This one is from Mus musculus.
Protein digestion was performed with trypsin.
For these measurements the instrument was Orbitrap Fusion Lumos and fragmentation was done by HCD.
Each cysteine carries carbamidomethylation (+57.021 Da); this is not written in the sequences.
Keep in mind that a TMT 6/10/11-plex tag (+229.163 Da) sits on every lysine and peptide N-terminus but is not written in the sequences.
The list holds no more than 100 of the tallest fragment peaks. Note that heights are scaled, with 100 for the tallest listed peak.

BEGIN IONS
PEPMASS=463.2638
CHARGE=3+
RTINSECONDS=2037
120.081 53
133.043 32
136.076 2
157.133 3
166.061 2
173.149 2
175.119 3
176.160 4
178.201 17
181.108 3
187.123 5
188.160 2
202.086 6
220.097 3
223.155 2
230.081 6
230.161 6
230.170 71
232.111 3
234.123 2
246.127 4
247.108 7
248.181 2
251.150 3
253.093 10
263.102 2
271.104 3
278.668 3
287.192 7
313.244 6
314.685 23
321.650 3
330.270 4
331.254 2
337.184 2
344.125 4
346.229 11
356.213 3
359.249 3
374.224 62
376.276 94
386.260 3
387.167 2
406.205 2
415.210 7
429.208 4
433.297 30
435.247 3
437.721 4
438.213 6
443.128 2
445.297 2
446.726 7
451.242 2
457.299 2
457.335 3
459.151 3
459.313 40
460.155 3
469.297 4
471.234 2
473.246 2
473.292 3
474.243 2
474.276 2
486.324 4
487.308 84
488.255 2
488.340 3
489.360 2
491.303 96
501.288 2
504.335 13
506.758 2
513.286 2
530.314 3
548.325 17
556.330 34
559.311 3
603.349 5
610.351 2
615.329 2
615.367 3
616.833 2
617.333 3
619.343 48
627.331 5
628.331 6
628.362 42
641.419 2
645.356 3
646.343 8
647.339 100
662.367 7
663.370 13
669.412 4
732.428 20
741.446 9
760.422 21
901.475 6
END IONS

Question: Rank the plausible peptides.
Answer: GSICLHDK
Estimated confidence: 99%

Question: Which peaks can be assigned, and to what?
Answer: 376.276 (y1 +K); 491.303 (y2 +D); 628.362 (y3 +H); 314.685 (y3++); 741.446 (y4 +L); 901.475 (y5 +C); 451.242 (y5++); 287.192 (b1 +G); 374.224 (b2 +S); 487.308 (b3 +I); 647.339 (b4 +C); 760.422 (b5 +L); 506.758 (b7++ +HD); 359.249 (y1-NH3); 473.292 (y2-H2O); 474.276 (y2-NH3); 610.351 (y3-H2O); 356.213 (b2-H2O); 469.297 (b3-H2O); 346.229 (a2); 459.313 (a3); 619.343 (a4); 732.428 (a5); 223.155 (int(LH-CO)); 251.150 (int(LH)); 253.093 (int(HD)); 133.043 (C(cam) immonium); 230.170 (tag ion)

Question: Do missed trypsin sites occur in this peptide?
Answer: No site was missed.

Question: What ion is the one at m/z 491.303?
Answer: mz=491.303; ion=y2; description=the last 2 residues (DK), charge 1+

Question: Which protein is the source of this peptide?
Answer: Acyl-coenzyme A thioesterase MBLAC2 (Mblac2, Q8BL86), residues 173 to 180.

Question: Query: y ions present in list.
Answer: y1, y2, y3, y4 and y5.